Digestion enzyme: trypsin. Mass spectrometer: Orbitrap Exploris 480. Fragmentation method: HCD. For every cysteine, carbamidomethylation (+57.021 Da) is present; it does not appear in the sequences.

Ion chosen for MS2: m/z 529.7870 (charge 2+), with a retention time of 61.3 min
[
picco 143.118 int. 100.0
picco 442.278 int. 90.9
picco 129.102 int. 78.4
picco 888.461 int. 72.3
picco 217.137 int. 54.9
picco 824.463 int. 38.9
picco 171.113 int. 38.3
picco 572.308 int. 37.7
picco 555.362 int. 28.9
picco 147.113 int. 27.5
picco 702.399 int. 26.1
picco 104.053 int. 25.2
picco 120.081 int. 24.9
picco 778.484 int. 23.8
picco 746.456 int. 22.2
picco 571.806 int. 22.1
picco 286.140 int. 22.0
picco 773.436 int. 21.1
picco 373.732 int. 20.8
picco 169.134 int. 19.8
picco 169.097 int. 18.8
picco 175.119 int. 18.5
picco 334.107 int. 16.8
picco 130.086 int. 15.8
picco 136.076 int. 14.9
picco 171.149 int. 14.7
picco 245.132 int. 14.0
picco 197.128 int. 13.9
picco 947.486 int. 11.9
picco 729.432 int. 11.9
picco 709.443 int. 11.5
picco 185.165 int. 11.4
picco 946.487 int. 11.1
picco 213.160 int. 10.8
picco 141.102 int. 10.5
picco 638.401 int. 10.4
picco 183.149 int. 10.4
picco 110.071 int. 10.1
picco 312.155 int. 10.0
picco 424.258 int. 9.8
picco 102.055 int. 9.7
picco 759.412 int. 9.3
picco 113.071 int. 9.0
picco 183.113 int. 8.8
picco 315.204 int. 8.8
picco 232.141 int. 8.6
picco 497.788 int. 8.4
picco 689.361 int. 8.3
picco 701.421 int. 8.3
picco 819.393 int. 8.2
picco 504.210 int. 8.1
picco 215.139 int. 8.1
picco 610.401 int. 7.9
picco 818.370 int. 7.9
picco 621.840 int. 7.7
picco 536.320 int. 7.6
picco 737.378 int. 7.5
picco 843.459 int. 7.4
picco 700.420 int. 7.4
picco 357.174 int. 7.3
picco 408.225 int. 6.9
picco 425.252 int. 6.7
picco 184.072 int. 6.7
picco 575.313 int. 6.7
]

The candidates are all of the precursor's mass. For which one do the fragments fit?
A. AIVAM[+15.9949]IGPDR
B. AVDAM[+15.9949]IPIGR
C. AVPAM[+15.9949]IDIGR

AVDAM[+15.9949]IPIGR, listed as B. Matched b and y ions: 1 for A, 11 for B and 4 for C.

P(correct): 0.99
Peak assignments: imm. M = 104.053; a2 = 143.118; b2 = 171.113; y1 = 175.119; y2 = 232.141; b3 = 286.140; internal-DAM[+15.9949] = 334.107; b4 = 357.174; y4-NH3 = 425.252; y4 = 442.278; prec-CH4SO++ = 497.788; b5 = 504.210; y5 = 555.362; y6-CH4SO = 638.401; y6 = 702.399; y7 = 773.436; y8-CH4SO = 824.463; y8 = 888.461